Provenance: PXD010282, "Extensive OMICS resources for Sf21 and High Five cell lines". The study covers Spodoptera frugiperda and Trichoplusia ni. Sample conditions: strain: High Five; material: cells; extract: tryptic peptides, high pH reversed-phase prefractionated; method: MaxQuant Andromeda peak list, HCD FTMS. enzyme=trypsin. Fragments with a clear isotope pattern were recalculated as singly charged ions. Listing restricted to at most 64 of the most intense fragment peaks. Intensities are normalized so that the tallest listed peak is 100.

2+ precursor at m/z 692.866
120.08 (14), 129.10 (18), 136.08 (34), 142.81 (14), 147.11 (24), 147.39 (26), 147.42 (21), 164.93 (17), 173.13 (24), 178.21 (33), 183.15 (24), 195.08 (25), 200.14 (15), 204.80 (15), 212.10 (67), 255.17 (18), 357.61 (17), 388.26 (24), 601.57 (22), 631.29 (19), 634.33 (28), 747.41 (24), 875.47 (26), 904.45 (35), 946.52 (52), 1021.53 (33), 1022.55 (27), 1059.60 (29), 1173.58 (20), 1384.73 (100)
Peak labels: 147.11 -> y1, 388.26 -> y3, 634.33 -> y5, 747.41 -> y6, 875.47 -> y7, 946.52 -> y8, 1059.60 -> y9, 212.10 -> b2, 129.10 -> y1-H2O, 195.08 -> b2-NH3, 1384.73 -> parent
First choice: NPNLAQIMDLQK [confident]
Molecular formula: C59H101N17O19S
Monoisotopic mass: 1383.7180 Da
Cleavages seen: 8 of 11
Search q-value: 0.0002
Stretches of unproven order: N1-P2, M8-D9, L10-Q11